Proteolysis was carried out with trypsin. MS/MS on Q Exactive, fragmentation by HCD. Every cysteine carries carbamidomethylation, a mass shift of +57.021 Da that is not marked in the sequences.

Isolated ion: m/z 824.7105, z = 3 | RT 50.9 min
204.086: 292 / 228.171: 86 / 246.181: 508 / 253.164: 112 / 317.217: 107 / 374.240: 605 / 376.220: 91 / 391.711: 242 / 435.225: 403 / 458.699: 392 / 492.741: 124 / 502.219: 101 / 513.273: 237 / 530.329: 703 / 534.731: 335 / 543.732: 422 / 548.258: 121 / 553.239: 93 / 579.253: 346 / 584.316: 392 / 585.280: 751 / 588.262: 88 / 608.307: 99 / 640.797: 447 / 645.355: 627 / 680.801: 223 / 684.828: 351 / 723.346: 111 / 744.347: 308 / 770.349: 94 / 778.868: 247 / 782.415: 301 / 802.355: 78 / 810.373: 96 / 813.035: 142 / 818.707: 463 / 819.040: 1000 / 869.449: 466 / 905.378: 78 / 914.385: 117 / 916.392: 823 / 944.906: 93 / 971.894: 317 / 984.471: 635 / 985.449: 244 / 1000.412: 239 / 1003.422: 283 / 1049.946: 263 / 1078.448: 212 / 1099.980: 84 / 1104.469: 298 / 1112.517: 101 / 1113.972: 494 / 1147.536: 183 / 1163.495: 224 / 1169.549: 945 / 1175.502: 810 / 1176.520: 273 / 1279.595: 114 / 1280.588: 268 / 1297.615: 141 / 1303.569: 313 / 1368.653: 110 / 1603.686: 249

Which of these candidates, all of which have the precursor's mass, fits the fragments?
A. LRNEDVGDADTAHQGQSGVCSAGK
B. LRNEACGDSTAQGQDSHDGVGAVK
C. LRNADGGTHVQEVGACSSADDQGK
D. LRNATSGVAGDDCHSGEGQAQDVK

Answer B: LRNEACGDSTAQGQDSHDGVGAVK.

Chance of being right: 99%
Peak identities:
| m/z | ion |
|---|---|
| 228.171 | y2-H2O+ |
| 246.181 | y2+ |
| 253.164 | b2-NH3+ |
| 317.217 | y3+ |
| 374.240 | y4+ |
| 391.711 | y8++ |
| 435.225 | y9++ |
| 458.699 | b8++ |
| 492.741 | y10++ |
| 502.219 | b9++ |
| 513.273 | b4+ |
| 530.329 | y6+ |
| 543.732 | b10-H2O++ |
| 548.258 | y11-NH3++ |
| 579.253 | b11-H2O++ |
| 584.316 | b5+ |
| 585.280 | y12++ |
| 588.262 | b11++ |
| 640.797 | y13-NH3++ |
| 645.355 | y7+ |
| 680.801 | b13++ |
| 684.828 | y14++ |
| 744.347 | b6+ |
| 770.349 | y16-NH3++ |
| 778.868 | y16++ |
| 782.415 | y8+ |
| 818.707 | prec-H2O+++ |
| 819.040 | prec-NH3+++ |
| 869.449 | y9+ |
| 905.378 | b17-H2O++ |
| 914.385 | b17++ |
| 916.392 | b8+ |
| 944.906 | y19++ |
| 971.894 | b18++ |
| 984.471 | y10+ |
| 1000.412 | b19++ |
| 1003.422 | b9+ |
| 1049.946 | b20++ |
| 1078.448 | b21++ |
| 1104.469 | b10+ |
| 1112.517 | y11+ |
| 1113.972 | b22++ |
| 1163.495 | b23++ |
| 1169.549 | y12+ |
| 1175.502 | b11+ |
| 1279.595 | y13-H2O+ |
| 1280.588 | y13-NH3+ |
| 1297.615 | y13+ |
| 1303.569 | b12+ |
| 1368.653 | y14+ |
| 1603.686 | b15+ |